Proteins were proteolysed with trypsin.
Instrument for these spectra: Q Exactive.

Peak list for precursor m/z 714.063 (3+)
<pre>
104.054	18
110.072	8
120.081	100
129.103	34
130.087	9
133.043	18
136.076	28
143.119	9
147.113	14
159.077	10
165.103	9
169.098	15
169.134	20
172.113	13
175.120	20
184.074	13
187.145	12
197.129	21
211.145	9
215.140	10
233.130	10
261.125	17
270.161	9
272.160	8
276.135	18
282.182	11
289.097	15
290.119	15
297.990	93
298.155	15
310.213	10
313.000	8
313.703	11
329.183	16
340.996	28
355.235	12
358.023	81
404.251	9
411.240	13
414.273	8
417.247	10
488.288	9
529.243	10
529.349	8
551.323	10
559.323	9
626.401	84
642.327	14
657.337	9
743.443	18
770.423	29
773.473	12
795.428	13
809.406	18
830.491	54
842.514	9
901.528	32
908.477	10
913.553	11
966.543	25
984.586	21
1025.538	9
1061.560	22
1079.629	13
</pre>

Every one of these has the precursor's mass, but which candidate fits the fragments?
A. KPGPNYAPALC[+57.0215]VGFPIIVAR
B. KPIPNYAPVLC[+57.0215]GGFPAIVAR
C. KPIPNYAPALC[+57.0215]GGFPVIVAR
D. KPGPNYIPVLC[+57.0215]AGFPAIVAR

KPGPNYIPVLC[+57.0215]AGFPAIVAR, choice D.

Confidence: confident
Ions assigned: 175.120 is y1, 529.349 is y5, 626.401 is y6, 313.703 is y6++, 773.473 is y7, 830.491 is y8, 901.528 is y9, 1061.560 is y10, 657.337 is b6, 770.423 is b7, 966.543 is b9, 1079.629 is b10, 276.135 is int(AGF), 282.182 is int(PAI), 289.097 is int(C[+57.0215]AG), 310.213 is int(IPV), 355.235 is int(AIVA), 529.243 is int(PGPNY), 642.327 is int(PGPNYI), 120.081 is Imm-F, 133.043 is Imm-C(cam), 136.076 is Imm-Y